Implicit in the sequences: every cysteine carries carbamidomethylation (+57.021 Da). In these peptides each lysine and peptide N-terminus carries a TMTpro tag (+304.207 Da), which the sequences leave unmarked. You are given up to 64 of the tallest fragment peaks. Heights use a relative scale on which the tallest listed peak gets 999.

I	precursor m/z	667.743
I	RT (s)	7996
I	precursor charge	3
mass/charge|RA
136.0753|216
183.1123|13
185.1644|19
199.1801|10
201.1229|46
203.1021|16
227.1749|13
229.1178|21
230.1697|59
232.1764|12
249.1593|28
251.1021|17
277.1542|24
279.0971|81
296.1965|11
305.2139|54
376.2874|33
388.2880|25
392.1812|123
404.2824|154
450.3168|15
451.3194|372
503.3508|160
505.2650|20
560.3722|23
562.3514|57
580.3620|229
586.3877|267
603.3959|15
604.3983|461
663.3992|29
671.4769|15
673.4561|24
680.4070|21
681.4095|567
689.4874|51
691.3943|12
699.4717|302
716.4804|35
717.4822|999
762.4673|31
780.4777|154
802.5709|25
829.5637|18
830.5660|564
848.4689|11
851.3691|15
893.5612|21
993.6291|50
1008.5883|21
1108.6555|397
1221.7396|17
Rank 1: VVTLLYDLVTEK
Confidence in the match: 0.99
Modifications: only the fixed ones | Molecular formula: C81[13C]14H159N15[15N]4O26 | Calculated mass: 2000.2055 Da | Matched intensity: 94% | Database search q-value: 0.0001 | Protein match: Nucleotide exchange factor SIL1 (Sil1, Q9EPK6) | Organism: Mus musculus | Measured neutral mass: 2000.207 Da | Order not fixed by the main ion series: none
Peak labels: b4 = 717.4822; y3 = 681.4095; b5 = 830.5660; b3 = 604.3983; b7 = 1108.6555; y1 = 451.3194; b4-H2O = 699.4717; b3-H2O = 586.3877; y2 = 580.3620; imm(Y) = 136.0753; b2 = 503.3508; y4 = 780.4777; b1 = 404.2824; internal-LYD = 392.1812; internal-YD = 279.0971; y2-H2O = 562.3514; whole tag = 305.2139; a4 = 689.4874; b6 = 993.6291; internal-VT = 201.1229; a1 = 376.2874; y4-H2O = 762.4673; y3-H2O = 663.3992; internal-LY-CO = 249.1593; a5 = 802.5709; internal-LY = 277.1542; y6 = 1008.5883; y5 = 893.5612; internal-DL = 229.1178; internal-LLYD = 505.2650; b8 = 1221.7396; internal-YD-CO = 251.1021; internal-LL = 227.1749; internal-VT-H2O = 183.1123; internal-LL-CO = 199.1801

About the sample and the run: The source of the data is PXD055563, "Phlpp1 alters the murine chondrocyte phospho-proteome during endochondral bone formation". This one is from Mus musculus. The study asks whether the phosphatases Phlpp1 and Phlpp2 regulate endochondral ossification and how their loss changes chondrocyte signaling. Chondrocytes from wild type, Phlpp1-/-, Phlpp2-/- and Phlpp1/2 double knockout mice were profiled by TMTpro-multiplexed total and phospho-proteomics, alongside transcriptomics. Sample details: material: chondrocytes; extract: total protein (unenriched); fraction: 10. Proteins were subjected to digestion with trypsin. Measurements were performed with Orbitrap Fusion Lumos as the instrument.